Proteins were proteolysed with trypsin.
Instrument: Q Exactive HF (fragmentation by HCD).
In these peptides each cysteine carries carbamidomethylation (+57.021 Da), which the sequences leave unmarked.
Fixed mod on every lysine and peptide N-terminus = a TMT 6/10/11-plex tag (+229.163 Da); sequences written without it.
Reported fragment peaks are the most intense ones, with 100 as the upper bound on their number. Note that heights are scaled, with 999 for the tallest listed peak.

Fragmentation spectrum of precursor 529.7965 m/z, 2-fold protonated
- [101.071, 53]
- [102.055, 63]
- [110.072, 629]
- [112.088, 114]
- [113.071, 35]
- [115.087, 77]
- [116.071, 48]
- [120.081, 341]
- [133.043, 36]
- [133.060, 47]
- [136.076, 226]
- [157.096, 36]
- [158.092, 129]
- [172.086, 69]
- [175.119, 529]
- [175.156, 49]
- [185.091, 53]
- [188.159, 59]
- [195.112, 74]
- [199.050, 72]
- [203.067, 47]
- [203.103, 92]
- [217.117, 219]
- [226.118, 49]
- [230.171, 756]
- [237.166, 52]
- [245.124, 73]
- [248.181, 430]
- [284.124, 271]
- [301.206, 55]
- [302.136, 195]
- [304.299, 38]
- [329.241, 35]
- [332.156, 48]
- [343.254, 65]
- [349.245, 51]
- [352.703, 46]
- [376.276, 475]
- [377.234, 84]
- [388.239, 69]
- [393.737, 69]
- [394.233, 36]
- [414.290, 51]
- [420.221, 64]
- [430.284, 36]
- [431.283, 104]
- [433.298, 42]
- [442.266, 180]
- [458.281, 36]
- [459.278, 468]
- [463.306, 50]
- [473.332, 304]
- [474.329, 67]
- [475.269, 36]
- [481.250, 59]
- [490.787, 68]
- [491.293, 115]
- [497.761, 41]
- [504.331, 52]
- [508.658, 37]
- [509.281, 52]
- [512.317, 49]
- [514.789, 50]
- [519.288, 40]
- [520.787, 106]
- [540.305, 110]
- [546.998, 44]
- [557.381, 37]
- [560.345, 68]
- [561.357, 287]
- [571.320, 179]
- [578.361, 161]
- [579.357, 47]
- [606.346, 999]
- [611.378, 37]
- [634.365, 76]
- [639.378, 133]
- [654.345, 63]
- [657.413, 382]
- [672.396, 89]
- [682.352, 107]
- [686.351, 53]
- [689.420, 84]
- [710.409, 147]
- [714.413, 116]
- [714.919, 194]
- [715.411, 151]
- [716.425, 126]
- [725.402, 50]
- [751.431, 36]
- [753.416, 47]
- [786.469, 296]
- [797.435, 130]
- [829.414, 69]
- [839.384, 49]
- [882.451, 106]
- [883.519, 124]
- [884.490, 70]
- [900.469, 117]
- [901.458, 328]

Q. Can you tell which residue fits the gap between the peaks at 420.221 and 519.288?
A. Measured gap 99.067 versus residue mass 99.068: a match to valine (V).

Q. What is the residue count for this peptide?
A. 7 residues long.

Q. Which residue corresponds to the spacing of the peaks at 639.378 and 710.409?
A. Here the gap is 71.031, a match for alanine (A) with its residue mass of 71.037.

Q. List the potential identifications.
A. FYVASSR
ID confidence: secure, 99%
Not ruled out: none

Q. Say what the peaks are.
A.
| m/z | ion |
|---|---|
| 230.171 | intact tag |
| 175.119 | y1 |
| 120.081 | immonium F |
| 136.076 | immonium Y |
| 710.409 | b4 |
| 639.378 | b3 |
| 797.435 | b5 |
| 158.092 | y1-NH3 |
| 112.088 | immonium R-NH3 |
| 540.305 | b2 |
| 682.352 | y6 |
| 520.787 | precursor-H2O++ |
| 377.234 | b1 |
| 245.124 | y2-NH3 |
| 420.221 | y4 |
| 349.245 | a1 |
| 332.156 | y3-NH3 |
| 519.288 | y5 |
| 611.378 | a3 |

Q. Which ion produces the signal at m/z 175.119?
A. m/z 175.119, ion y1, the last residue (R), charge 1+.

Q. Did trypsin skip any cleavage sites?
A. No, none.

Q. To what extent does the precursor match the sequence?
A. The calculated m/z is 529.7952, so the error is +2.4 ppm.